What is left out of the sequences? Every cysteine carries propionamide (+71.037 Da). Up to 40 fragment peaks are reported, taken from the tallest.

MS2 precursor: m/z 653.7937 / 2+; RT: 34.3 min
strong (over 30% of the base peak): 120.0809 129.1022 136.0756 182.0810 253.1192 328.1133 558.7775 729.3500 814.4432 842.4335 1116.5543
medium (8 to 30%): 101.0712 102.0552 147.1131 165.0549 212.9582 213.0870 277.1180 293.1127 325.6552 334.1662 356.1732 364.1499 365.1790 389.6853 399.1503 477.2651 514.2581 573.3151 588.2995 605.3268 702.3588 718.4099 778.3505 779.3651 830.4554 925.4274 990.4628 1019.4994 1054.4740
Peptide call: KLM[+15.9949]M[+15.9949]NQFEAY 0.99
Modified residues: oxidation on M3 and oxidation on M4; Theoretical neutral mass: 1305.5733 Da; Explained intensity: 35%; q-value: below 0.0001; Precursor neutral mass: 1305.573 Da; Residues whose order the peaks leave open: K1-N5
Interpreted peaks:
  182.0810 y1
  253.1192 y2
  325.6552 b5++
  778.3505 b6
  389.6853 b6++
  925.4274 b7
  1054.4740 b8
  364.1499 y3-H2O
  101.0712 Q immonium
  102.0552 E immonium
  120.0809 F immonium
  136.0756 Y immonium
Another precursor seems to contribute: VREESQLPDDAIQTTQK, 3+, precursor 653.33. Ions: y1 147.1131, y4 477.2651, y5 605.3268, y6 718.4099, b6 729.3500, y9 1019.4994, y10 1116.5543

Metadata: The sample analysed here came from Bos taurus. Conditions of this sample: strain: German Holstein; material: kidney cortex and medulla; medium: total mixed ration, 15% crude protein. The proteins underwent trypsin digestion. MS instrument: Q Exactive HF.